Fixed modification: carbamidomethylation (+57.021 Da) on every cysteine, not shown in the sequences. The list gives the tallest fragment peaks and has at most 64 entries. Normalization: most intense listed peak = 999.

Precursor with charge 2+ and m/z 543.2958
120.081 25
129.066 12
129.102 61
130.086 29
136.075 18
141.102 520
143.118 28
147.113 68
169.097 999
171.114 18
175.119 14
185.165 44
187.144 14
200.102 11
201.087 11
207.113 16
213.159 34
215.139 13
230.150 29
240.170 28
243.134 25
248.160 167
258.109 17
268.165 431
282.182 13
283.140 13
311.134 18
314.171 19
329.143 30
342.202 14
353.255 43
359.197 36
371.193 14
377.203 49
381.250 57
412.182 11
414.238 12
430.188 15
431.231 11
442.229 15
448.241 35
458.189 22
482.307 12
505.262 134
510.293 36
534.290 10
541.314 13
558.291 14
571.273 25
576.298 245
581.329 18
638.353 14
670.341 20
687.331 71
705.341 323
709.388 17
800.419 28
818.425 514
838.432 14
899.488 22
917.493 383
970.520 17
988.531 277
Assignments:
147.113: y1
248.160: y2
377.203: y3
448.241: y4
505.262: y5
576.298: y6
705.341: y7
818.425: y8
917.493: y9
988.531: y10
169.097: b2
268.165: b3
381.250: b4
510.293: b5
581.329: b6
638.353: b7
709.388: b8
838.432: b9
129.102: y1-H2O
130.086: y1-NH3
230.150: y2-H2O
558.291: y6-H2O
687.331: y7-H2O
800.419: y8-H2O
899.488: y9-H2O
970.520: y10-H2O
141.102: a2
240.170: a3
353.255: a4
534.290: precursor-H2O^2
129.066: AG internal
143.118: AV-CO internal
171.114: AV internal
185.165: VL-CO internal
200.102: AGA internal
201.087: EA internal
213.159: VL internal
215.139: LE-CO internal
243.134: LE internal
258.109: EAG internal
314.171: LEA internal
329.143: EAGA internal
342.202: VLE internal
371.193: LEAG internal
Match: PAVLEAGAETK (very high, 99%)
Mass error: +0.6 ppm
Share of listed intensity explained: 94%
Bond coverage: 10 of 10
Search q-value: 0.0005
Neutral mass: 1084.577 Da
Peptide ends: one end was not made by the enzyme
Residues the ladder does not order: none

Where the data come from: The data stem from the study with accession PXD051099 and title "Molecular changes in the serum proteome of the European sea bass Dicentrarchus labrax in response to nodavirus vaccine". The sample under study is from Dicentrarchus labrax. Sample details: material: blood serum. Proteins were subjected to digestion with trypsin. Analysis was carried out on Orbitrap Exploris 480.